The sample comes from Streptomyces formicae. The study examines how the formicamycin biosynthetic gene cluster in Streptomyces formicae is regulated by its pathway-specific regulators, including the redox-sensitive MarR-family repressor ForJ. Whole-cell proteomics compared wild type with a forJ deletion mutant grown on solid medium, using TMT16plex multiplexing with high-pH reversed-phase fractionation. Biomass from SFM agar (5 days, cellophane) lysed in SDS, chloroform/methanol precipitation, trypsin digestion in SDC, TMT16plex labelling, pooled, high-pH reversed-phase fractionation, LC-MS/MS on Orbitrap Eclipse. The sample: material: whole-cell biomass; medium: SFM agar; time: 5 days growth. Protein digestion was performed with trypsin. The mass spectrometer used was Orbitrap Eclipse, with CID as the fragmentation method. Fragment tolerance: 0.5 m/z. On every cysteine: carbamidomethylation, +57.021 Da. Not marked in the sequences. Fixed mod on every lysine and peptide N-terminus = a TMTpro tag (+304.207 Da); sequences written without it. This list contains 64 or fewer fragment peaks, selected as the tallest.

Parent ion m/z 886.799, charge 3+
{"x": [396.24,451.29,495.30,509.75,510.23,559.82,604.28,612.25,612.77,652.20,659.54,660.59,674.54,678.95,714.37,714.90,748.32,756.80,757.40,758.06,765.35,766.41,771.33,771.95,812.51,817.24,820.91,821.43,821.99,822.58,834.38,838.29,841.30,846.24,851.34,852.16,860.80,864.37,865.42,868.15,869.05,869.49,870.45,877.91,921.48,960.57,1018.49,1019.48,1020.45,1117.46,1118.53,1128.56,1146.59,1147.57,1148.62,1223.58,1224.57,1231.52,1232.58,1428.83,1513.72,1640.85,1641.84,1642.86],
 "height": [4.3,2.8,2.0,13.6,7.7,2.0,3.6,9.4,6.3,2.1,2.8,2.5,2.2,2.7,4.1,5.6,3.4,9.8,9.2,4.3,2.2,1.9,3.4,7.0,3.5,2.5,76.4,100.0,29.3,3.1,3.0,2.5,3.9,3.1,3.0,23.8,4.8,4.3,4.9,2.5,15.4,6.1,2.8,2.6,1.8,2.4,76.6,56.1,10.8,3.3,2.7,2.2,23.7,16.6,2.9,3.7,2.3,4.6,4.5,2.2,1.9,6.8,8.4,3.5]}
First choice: ALGLWDGEPLANVPGPYAETQR
Posterior probability: 99%
PTMs: only the fixed ones
Molecular formula: C114[13C]7H185N29[15N]2O36
Monoisotopic mass: 2657.3774 Da
Explained intensity: 52%
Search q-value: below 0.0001
Protein's organism: Streptomyces formicae
Measured neutral mass: 2657.375 Da
Residues whose order the peaks leave open: A1-L4, W5-D6, P9-A11, P16-Y17, A18-R22
Fragment matches: y5 604.28 | y7 864.37 | y8 921.48 | y9 1018.49 | y9++ 509.75 | y10 1117.46 | y11 1231.52 | y14++ 756.80 | y15 1641.84 | b4 659.54 | b6 960.57 | b8 1146.59 | b11++ 714.37 | b12++ 771.33 | b13 1640.85 | b13++ 820.91 | b14++ 869.49 | y9 iso1 1019.48 | y10 iso1 1118.53 | b8 iso1 1147.57 | y11 iso1 1232.58 | y15 iso1 1642.86